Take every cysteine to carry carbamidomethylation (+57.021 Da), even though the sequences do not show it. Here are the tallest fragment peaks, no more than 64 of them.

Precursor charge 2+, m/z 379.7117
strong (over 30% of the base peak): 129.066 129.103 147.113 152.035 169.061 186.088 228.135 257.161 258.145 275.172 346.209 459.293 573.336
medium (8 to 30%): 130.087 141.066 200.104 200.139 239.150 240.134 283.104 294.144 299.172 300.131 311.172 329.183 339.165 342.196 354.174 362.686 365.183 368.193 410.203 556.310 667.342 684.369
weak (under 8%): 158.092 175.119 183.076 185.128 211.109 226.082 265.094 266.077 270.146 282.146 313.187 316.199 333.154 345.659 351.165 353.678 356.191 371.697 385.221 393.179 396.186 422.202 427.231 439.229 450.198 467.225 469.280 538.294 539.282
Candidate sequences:
1) GQNLAQK [very strong, 99%]
Chemical formula: C31H55N11O11
Theoretical neutral mass: 757.4083 Da
Bonds covered: 5 of 6
Peak annotations: [(573.336, "y5"), (346.209, "y3"), (169.061, "b2-NH3"), (186.088, "b2"), (258.145, "y2-NH3"), (147.113, "y1"), (228.135, "NL internal"), (129.103, "y1-H2O"), (275.172, "y2"), (459.293, "y4"), (257.161, "y2-H2O"), (299.172, "NLA internal"), (556.310, "y5-NH3"), (200.139, "NL-CO internal"), (684.369, "y6-NH3"), (130.087, "y1-NH3"), (283.104, "b3-NH3"), (200.104, "AQ internal"), (300.131, "b3"), (329.183, "y3-NH3"), (427.231, "QNLA internal"), (158.092, "a2"), (313.187, "LAQ internal"), (396.186, "b4-NH3"), (356.191, "QNL internal"), (185.128, "LA internal"), (467.225, "b5-NH3")]

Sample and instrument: Source species: Moorella thermoacetica ATCC 39073. Conditions of this sample: strain: ATCC 39073. Cleavage enzyme: trypsin. The mass spectrometer used was Orbitrap Fusion Lumos, with HCD as the fragmentation method.